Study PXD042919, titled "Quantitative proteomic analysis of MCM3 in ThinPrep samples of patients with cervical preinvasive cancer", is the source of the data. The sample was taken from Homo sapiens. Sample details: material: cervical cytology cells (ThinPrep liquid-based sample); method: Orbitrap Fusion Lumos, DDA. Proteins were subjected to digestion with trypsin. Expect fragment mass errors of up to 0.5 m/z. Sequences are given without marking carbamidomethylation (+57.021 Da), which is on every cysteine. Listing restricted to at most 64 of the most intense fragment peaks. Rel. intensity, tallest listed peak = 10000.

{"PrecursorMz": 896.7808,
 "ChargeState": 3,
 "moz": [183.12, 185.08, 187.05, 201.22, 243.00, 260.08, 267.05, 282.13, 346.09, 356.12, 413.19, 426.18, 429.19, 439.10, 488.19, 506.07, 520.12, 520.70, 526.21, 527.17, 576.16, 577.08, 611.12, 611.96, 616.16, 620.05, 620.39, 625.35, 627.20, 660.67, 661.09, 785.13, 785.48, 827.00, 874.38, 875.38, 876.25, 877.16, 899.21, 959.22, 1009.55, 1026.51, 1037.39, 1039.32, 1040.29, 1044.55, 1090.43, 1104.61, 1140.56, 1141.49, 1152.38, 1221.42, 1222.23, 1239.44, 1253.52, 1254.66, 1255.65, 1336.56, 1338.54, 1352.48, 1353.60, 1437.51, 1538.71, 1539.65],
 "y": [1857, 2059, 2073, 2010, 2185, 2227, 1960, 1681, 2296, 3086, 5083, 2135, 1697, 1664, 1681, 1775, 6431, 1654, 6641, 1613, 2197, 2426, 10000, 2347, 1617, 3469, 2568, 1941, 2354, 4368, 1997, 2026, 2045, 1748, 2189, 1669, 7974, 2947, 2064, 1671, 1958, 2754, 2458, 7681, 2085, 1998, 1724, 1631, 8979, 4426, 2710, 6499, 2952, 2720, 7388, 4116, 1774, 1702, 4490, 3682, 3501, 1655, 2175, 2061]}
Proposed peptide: none found